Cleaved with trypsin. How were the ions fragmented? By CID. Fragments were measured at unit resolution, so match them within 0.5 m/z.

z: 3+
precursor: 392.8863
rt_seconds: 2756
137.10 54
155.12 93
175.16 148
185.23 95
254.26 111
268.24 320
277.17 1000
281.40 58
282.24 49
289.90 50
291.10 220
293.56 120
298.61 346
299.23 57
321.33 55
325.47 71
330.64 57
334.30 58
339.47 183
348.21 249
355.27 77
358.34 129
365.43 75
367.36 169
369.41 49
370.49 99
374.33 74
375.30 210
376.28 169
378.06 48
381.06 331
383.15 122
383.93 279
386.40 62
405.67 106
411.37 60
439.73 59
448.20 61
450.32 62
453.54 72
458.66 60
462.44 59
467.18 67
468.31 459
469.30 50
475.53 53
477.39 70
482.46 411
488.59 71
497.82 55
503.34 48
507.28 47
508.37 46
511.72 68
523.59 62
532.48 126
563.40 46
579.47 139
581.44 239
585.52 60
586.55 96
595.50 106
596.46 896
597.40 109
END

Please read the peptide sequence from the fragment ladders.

The precursor, m/z 392.8863 with charge state 3+, has neutral mass 1175.637 Da.

y series, reading in from the C-terminus, initial value water plus a proton (19.018):
y(n) 155.12: +136.10 = an unresolved gap
y(n) 254.26: +99.14 = V
y(n) 367.36: +113.10 = L/I
y(n) 482.46: +115.10 = D
y(n) 596.46: +114.00 = N
From the last y ion to the intact peptide (MH+): 580.18 = an unresolved gap

b series read N-terminus first; origin at a proton (1.007):
b(n) 468.31: +467.30 = an unresolved gap
b(n) 581.44: +113.13 = L/I

These singly charged ions give only part of the sequence: [467.30]LNDLV[136.10]. Each L may be isoleucine.

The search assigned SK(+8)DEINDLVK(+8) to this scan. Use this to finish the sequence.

467.30: SK(+8)DE, 467.211 by calculation
136.10: K(+8), 136.109 by calculation
Whole peptide: calculated 1175.637 Da, measured 1175.637.

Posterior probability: 99%
Matched peaks: 155.12 (y1) | 254.26 (y2) | 367.36 (y3) | 482.46 (y4) | 596.46 (y5) | 298.61 (y5++) | 355.27 (y6++) | 477.39 (y8++) | 468.31 (b4) | 581.44 (b5) | 291.10 (b5++) | 348.21 (b6++) | 405.67 (b7++) | 450.32 (b4-H2O) | 563.40 (b5-H2O) | 469.30 (b4 M+1) | 597.40 (y5 M+1)